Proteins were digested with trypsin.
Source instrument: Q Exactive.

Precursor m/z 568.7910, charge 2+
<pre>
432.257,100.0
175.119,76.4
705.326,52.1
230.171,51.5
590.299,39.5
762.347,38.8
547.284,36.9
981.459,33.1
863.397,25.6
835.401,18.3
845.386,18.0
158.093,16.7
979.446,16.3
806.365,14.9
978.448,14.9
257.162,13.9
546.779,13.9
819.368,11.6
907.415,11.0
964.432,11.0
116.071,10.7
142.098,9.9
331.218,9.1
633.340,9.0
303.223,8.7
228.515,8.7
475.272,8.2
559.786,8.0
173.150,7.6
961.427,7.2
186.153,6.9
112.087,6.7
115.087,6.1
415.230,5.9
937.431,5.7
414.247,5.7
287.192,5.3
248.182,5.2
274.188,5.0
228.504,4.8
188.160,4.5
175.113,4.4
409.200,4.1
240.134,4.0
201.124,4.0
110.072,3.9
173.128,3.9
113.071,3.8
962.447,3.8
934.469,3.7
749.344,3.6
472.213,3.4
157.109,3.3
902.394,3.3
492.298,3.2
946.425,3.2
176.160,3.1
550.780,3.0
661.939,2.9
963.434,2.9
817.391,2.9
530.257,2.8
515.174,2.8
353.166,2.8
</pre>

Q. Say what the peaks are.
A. 175.119 y1+, 274.188 y2+, 432.257 y4+, 547.284 y5+, 749.344 y7+, 806.365 y8+, 331.218 b1+, 475.272 b3+, 590.299 b4+, 705.326 b5+, 762.347 b6+, 863.397 b7+, 157.109 y1-H2O+, 158.093 y1-NH3+, 257.162 y2-NH3+, 414.247 y4-H2O+, 415.230 y4-NH3+, 530.257 y5-NH3+, 845.386 b7-H2O+, 303.223 a1+, 835.401 a7+, 559.786 prec-H2O++, 173.128 int. TV-CO, 201.124 int. TV, 112.087 imm R-NH3, 230.171 cleaved tag

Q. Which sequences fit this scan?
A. [+229.1629]-TGSDDGTVR (prob. 99%)

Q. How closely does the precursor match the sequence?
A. m/z calculated: 568.7909. Resulting error: +0.2 ppm.

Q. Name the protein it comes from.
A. Ribosome biogenesis protein ERB1 (ERB1, Q04660), residues 454 to 462.